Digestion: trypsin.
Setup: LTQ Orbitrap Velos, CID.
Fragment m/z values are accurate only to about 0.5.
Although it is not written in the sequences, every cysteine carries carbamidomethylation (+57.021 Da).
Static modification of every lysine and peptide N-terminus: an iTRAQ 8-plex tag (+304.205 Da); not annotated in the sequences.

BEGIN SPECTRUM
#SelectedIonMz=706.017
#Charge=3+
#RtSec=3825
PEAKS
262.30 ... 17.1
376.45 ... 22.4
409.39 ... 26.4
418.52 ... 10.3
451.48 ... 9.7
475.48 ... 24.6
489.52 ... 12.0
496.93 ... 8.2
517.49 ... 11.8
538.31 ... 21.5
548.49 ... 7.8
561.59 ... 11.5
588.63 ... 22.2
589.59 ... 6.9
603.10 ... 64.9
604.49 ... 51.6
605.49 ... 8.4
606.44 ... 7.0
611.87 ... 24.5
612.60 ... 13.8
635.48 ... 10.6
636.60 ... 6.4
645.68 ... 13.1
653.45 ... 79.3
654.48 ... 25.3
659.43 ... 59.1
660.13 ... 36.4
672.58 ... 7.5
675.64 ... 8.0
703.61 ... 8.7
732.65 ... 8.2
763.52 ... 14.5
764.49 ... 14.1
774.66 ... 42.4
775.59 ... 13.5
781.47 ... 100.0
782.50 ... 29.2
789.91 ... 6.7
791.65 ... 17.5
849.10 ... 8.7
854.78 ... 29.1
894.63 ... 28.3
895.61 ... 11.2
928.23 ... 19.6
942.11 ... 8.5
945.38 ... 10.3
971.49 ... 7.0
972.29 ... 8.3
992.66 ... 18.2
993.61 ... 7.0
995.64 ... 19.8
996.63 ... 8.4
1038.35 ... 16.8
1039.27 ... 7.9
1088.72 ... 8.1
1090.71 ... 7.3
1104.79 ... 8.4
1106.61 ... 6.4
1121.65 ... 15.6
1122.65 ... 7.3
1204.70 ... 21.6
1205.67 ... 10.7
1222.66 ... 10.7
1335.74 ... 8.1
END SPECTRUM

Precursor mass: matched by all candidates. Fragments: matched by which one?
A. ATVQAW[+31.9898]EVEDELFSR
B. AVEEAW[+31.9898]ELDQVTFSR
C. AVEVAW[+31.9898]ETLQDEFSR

The answer is C. The number of matched b and y ions is 7 for A, 5 for B and 16 for C.

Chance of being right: 0.90
Fragment assignments: 262.30 y2+; 409.39 y3+; 538.31 y4+; 653.45 y5+; 781.47 y6+; 894.63 y7+; 995.64 y8+; 376.45 b1+; 475.48 b2+; 604.49 b3+; 703.61 b4+; 774.66 b5+; 992.66 b6+; 1121.65 b7+; 561.59 b7++; 1222.66 b8+; 611.87 b8++; 1335.74 b9+; 732.65 b10++; 789.91 b11++; 854.78 b12++; 928.23 b13++; 971.49 b14++; 635.48 y5-H2O+; 763.52 y6-H2O+; 489.52 y8-H2O++; 1106.61 y9-H2O+; 603.10 b8-H2O++; 659.43 b9-H2O++; 605.49 b3+ isotope; 654.48 y5+ isotope; 775.59 b5+ isotope; 782.50 y6+ isotope; 895.61 y7+ isotope; 993.61 b6+ isotope; 996.63 y8+ isotope; 1122.65 b7+ isotope